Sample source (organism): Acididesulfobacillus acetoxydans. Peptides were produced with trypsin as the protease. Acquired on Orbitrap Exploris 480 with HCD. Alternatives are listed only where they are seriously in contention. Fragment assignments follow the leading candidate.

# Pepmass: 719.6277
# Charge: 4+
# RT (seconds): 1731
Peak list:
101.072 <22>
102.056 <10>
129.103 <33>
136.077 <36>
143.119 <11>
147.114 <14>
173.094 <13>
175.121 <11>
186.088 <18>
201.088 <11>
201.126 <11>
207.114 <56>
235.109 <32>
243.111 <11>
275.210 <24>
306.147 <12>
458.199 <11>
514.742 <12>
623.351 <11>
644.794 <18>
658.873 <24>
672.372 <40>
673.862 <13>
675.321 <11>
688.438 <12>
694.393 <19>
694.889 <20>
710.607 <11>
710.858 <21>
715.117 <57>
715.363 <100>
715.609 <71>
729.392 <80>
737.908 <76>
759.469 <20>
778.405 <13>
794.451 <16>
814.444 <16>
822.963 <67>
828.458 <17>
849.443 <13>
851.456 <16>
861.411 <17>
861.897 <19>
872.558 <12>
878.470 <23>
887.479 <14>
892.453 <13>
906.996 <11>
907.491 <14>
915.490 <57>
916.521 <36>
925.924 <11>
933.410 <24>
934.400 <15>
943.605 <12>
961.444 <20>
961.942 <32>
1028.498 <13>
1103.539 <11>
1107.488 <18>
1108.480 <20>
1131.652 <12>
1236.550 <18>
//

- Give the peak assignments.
  147.114 = y1 +K, 275.210 = y2 +K, 688.438 = y6, 759.469 = y7 +A, 872.558 = y8 +L, 943.605 = y9 +A, 1131.652 = y11 +GM, 623.351 = y12^2 +N, 658.873 = y13^2 +A, 694.393 = y14^2 +A, 737.908 = y15^2 +S, 794.451 = y16^2 +L, 822.963 = y17^2 +G, 915.490 = y19^2 +GQ, 933.410 = b10, 129.103 = y1-H2O, 729.392 = y15-NH3^2, 814.444 = y17-NH3^2, 878.470 = y18-NH3^2, 906.996 = y19-NH3^2, 715.117 = precursor-H2O^4, 715.363 = precursor-NH3^4, 186.088 = internal GQ, 201.126 = internal SL, 243.111 = internal GQG, 101.072 = immonium Q, 694.889 = y14^2 13C, 715.609 = precursor-NH3^4 13C, 907.491 = y19-NH3^2 13C

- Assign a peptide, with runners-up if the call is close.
  TPGVDMSTGSLGQGLSAANGMALAGKLDKK
Confidence in the match: 99%

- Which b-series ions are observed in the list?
  b10.

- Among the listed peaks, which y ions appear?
  y1, y2, y6, y7, y8, y9, y11, y12, y13, y14, y15, y16, y17 and y19.